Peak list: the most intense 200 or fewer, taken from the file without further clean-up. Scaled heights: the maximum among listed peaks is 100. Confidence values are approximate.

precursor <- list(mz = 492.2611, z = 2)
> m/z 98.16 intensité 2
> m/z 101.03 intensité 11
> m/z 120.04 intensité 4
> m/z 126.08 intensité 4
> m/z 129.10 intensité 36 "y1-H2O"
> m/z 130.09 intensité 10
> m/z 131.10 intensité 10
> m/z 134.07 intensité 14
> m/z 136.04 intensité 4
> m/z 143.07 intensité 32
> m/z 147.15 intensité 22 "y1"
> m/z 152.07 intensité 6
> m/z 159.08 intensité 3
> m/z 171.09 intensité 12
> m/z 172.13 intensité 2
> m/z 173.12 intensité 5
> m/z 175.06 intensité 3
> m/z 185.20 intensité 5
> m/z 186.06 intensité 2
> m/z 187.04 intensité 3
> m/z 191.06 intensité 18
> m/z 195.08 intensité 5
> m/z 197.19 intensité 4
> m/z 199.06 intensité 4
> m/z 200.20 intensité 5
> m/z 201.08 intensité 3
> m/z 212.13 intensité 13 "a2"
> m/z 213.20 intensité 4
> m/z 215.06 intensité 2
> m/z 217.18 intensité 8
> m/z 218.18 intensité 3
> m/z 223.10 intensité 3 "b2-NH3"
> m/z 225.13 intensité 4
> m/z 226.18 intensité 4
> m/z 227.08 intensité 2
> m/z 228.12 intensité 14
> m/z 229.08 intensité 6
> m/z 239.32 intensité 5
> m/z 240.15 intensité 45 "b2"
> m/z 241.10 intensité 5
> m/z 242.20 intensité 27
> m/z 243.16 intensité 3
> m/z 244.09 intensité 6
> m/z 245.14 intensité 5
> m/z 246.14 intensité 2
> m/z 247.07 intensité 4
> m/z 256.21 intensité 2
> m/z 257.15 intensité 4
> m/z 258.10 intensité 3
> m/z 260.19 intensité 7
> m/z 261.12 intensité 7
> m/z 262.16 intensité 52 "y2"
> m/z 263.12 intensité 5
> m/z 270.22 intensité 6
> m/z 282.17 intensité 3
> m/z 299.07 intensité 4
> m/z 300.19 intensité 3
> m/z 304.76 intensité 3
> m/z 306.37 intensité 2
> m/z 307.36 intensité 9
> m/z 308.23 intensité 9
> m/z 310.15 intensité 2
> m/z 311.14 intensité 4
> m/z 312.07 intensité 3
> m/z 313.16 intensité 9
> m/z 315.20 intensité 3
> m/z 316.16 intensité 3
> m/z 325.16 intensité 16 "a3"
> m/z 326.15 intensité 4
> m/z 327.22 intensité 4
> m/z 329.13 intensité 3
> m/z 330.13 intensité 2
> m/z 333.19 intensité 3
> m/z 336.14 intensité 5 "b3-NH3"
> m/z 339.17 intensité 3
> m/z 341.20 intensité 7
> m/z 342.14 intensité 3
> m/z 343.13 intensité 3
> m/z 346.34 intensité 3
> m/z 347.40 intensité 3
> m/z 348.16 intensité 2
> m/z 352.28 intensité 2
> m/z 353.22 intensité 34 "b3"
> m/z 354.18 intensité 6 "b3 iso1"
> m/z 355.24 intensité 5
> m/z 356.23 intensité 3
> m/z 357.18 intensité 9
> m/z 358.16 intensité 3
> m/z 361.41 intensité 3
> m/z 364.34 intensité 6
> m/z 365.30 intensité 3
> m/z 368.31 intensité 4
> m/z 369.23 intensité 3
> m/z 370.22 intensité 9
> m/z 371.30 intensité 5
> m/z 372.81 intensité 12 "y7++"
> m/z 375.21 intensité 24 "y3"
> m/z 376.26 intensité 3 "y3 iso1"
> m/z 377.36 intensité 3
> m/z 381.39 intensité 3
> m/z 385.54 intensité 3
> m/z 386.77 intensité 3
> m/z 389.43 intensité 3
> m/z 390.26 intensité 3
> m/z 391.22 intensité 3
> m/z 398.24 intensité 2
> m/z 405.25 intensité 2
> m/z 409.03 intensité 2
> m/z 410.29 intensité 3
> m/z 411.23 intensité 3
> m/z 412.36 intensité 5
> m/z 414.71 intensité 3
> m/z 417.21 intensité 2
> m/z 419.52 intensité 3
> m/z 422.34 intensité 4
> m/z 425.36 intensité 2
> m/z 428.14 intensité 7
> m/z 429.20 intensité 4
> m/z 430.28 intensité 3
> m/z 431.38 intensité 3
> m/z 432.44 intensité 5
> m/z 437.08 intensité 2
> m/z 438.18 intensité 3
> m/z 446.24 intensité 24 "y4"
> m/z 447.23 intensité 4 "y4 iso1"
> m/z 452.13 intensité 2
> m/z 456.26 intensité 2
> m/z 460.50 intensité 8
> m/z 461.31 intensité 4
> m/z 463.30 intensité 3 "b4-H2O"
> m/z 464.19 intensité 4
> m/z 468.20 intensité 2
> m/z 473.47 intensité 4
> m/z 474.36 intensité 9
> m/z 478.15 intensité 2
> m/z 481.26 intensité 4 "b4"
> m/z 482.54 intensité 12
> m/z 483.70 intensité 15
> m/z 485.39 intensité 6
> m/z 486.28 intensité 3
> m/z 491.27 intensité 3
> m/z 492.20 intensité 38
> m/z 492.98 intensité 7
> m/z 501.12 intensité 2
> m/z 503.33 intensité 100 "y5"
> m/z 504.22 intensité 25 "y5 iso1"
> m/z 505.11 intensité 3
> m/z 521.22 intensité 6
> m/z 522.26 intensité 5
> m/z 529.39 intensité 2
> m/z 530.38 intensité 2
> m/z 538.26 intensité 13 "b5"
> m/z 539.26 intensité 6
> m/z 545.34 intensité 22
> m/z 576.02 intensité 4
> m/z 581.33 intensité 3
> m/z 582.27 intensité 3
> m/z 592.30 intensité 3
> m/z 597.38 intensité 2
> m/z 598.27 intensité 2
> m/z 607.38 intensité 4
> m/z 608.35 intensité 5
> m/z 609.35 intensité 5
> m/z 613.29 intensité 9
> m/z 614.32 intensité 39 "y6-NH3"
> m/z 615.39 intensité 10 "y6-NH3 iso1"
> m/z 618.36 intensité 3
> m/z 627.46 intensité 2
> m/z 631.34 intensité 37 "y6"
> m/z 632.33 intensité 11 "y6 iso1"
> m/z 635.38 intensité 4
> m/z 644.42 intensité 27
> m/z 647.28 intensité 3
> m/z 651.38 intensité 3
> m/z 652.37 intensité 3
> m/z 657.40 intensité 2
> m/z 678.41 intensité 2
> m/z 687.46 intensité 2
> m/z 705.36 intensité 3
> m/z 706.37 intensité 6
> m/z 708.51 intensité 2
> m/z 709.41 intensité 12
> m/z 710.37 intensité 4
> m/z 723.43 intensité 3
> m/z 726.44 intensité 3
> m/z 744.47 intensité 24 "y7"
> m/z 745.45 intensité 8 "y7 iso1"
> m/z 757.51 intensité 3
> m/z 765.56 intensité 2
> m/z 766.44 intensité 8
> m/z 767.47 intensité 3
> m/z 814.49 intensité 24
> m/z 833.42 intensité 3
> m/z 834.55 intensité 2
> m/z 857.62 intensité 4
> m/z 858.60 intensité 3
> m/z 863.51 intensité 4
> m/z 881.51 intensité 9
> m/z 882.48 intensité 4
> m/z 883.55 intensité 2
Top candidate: (pyro)-QQLQGAIDK
Reliability: very strong, 99%
Other contenders: none
PTMs: cyclisation to pyroglutamate on the N-terminus
Formula: C42H70N12O15
Calculated monoisotopic mass: 982.5084 Da
Explained intensity: 38%
Backbone bonds with an ion: 7 of 8
Protein match: Methyl-accepting chemotaxis sensory transducer (Ccel_0496, B8I6I6)
Precursor neutral mass: 982.508 Da

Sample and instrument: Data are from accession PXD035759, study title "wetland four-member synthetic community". Conditions of this sample: organism: Ruminiclostridium cellulolyticum + Desulfovibrio vulgaris + Methanospirillum hungatei + Methanosaeta concilii; strain: H10 + Hildenborough + JF-1 + GP6; material: cells (quad-culture cell pellet); medium: modified VM medium with 10 g/L cellulose. Digestion of the proteins employed trypsin. Peptides were fragmented with HCD and the spectra were recorded on LTQ Orbitrap Elite. Fragment tolerance: 0.5 m/z.